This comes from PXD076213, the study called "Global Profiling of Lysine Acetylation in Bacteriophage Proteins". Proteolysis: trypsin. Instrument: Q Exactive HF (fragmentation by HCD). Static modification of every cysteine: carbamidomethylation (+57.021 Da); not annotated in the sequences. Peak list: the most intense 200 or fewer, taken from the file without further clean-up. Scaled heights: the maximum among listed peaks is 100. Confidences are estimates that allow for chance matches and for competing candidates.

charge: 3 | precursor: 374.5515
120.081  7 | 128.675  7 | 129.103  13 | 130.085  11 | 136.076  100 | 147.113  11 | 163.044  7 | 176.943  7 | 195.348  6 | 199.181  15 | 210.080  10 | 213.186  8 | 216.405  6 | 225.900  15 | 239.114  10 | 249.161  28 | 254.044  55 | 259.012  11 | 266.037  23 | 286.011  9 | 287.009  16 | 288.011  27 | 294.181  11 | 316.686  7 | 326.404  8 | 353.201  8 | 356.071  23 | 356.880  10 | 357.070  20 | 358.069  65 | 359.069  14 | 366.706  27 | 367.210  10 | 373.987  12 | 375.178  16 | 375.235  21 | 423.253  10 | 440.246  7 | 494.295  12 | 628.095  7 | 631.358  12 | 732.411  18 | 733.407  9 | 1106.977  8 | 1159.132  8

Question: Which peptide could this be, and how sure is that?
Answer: YIITHVTFK (very high)

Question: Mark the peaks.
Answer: imm(F) = 120.08; y1-H2O+ = 129.10; y1-NH3+ = 130.09; imm(Y) = 136.08; y1+ = 147.11; a2+ = 249.16; y2+ = 294.18; y6++ = 366.71; y6++ iso1 = 367.21; y7++ = 423.25; y4+ = 494.30; y5+ = 631.36; y6+ = 732.41; y6+ iso1 = 733.41